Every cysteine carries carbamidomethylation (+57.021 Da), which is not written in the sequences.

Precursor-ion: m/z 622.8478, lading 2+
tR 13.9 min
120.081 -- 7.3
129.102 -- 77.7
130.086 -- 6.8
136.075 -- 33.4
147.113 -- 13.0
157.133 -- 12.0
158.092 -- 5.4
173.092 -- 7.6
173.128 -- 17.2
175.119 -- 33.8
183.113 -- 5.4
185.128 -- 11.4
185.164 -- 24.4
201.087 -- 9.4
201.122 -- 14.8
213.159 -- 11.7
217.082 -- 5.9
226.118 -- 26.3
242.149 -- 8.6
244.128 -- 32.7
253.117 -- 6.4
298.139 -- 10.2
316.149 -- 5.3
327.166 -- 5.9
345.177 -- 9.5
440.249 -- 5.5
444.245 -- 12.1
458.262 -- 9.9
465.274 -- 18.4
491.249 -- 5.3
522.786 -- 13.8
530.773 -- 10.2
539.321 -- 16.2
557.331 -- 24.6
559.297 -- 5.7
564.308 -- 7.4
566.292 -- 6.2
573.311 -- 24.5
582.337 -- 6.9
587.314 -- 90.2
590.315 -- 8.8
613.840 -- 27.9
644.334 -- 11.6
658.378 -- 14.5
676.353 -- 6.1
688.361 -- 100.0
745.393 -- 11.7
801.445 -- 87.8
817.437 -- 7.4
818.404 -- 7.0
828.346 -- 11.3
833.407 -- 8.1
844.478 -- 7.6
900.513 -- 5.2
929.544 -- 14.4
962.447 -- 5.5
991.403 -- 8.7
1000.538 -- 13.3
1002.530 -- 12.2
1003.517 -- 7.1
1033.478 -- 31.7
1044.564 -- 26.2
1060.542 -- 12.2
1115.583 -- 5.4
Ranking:
1. VTDKLTPVTDR: very high, 99%
Modified residues: none; Chemical formula: C53H93N15O19; Calculated monoisotopic mass: 1243.6772 Da; Precursor error: +3.1 ppm; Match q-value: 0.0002; Observed mass: 1243.681 Da; Order not shown by the fragments: P7-D10
Annotation: y1-NH3+ 158.092 | a2+ 173.128 | y1+ 175.119 | b2-H2O+ 183.113 | b2+ 201.122 | int TD 217.082 | int DK 244.128 | b3-H2O+ 298.139 | b3+ 316.149 | int TDK-H2O 327.166 | int TDK 345.177 | b4+ 444.245 | int TDKL 458.262 | y8++ 465.274 | y9++ 522.786 | b5-H2O+ 539.321 | b5+ 557.331 | y10-H2O++ 564.308 | y10++ 573.311 | y5+ 587.314 | precursor-H2O++ 613.840 | b6+ 658.378 | y6+ 688.361 | y7+ 801.445 | y8+ 929.544 | y9+ 1044.564

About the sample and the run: The protease here was trypsin. Note that fragmentation was by HCD.